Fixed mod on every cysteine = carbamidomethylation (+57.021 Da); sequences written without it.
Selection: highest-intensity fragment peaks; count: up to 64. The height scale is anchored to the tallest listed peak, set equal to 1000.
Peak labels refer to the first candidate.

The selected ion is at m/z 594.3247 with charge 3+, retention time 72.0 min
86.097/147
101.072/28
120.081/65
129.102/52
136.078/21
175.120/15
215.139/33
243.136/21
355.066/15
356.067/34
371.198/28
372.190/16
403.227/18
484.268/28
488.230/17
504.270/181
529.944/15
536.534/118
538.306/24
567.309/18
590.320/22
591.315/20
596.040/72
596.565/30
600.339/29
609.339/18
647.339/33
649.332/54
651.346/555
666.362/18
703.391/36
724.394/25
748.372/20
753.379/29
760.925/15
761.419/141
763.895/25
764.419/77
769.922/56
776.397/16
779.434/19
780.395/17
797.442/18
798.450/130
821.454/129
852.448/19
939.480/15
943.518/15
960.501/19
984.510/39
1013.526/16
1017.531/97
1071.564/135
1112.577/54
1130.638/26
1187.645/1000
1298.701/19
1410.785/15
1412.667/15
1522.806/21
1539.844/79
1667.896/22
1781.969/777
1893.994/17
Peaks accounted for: y5 = 651.346; y4 = 504.270; L/I immonium = 86.097; y13-NH3^2 = 761.419; y7 = 821.454; b9 = 1017.531; y6 = 764.419; F immonium = 120.081; y13^2 = 769.922; y9 = 1112.577; y8 = 984.510; a2 = 215.139; Q immonium = 101.072; b4 = 484.268; b3 = 371.198; b10 = 1130.638; y14 = 1667.896; b2 = 243.136; Y immonium = 136.078; b7-H2O = 779.434; b8 = 960.501; y3 = 403.227; b7 = 797.442; y13-H2O^2 = 760.925; y12 = 1410.785; y1 = 175.120
Leading candidate: LEQIGKQYGIFTEVR
Posterior probability: 0.99
Also possible: none close
Modifications: none | Monoisotopic mass: 1779.9519 Da | Share of listed intensity explained: 38% | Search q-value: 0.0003 | Observed mass: 1779.952 Da

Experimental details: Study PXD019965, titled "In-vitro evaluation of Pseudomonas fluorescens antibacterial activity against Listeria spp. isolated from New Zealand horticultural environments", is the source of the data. Sample source (organism): Pseudomonas fluorescens. Conditions of this sample: material: cells; medium: BHI broth; time: 24 h growth; extract: whole-cell lysate, tryptic digest. Peptides were generated by digestion with trypsin. Acquisition was done on TripleTOF 6600.